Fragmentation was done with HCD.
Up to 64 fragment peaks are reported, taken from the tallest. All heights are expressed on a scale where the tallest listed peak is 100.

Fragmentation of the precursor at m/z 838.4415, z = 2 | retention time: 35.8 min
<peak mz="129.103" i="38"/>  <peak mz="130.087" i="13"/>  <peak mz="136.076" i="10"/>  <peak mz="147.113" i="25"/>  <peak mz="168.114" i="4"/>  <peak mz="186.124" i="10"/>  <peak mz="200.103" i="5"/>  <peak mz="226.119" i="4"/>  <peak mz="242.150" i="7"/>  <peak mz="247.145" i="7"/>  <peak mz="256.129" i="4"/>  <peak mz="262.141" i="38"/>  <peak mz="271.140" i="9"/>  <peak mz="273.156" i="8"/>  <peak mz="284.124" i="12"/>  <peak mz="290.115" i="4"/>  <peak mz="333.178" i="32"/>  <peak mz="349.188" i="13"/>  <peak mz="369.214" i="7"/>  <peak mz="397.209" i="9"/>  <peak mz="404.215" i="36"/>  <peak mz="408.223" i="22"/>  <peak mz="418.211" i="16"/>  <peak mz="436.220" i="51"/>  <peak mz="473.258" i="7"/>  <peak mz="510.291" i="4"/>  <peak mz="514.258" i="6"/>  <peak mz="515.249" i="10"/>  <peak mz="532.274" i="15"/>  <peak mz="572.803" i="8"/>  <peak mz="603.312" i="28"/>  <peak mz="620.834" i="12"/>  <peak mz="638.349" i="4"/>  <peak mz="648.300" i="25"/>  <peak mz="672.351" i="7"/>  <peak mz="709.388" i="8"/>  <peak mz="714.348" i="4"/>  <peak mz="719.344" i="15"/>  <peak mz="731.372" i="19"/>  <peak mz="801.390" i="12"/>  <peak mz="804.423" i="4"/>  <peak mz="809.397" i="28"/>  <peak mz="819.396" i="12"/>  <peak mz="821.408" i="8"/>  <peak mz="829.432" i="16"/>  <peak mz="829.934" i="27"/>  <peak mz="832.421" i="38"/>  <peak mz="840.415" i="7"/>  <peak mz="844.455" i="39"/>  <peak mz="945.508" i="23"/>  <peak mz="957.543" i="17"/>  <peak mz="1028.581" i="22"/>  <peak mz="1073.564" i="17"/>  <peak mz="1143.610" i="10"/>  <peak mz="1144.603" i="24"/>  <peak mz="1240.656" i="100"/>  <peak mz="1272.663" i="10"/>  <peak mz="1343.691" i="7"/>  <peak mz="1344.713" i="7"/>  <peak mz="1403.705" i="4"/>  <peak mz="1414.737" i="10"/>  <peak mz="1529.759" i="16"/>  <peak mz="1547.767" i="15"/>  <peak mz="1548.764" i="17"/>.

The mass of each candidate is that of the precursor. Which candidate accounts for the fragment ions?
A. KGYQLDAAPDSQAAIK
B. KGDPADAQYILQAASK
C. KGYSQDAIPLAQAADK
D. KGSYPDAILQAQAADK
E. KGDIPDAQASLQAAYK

The answer is D. Matched b and y ion counts: 6 for A, 4 for B, 20 for C, 30 for D and 4 for E.

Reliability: confident
Peak labels:
ion	m/z
y1-H2O+	129.10
y1-NH3+	130.09
imm. Y	136.08
y1+	147.11
b2-H2O+	168.11
b2+	186.12
internal-QA	200.10
internal-LQ	242.15
b3-NH3+	256.13
y2+	262.14
internal-AQA	271.14
b3+	273.16
internal-PDA	284.12
y3+	333.18
internal-PDAI	397.21
y4+	404.22
a4+	408.22
b4-H2O+	418.21
b4+	436.22
b9++	473.26
internal-PDAIL	510.29
y5-NH3+	515.25
y5+	532.27
b11++	572.80
y6+	603.31
y12++	620.83
internal-PDAILQ	638.35
b6+	648.30
b13++	672.35
y7-NH3+	714.35
b7+	719.34
y7+	731.37
a8+	804.42
prec-H2O++	829.43
prec-H2O++ 13C	829.93
b8+	832.42
y8+	844.46
b9+	945.51
y9+	957.54
y10+	1028.58
b10+	1073.56
y11+	1143.61
b11+	1144.60
y12+	1240.66
b12+	1272.66
b13+	1343.69
b14+	1414.74
b15+	1529.76
y15+	1547.77
y15+ 13C	1548.76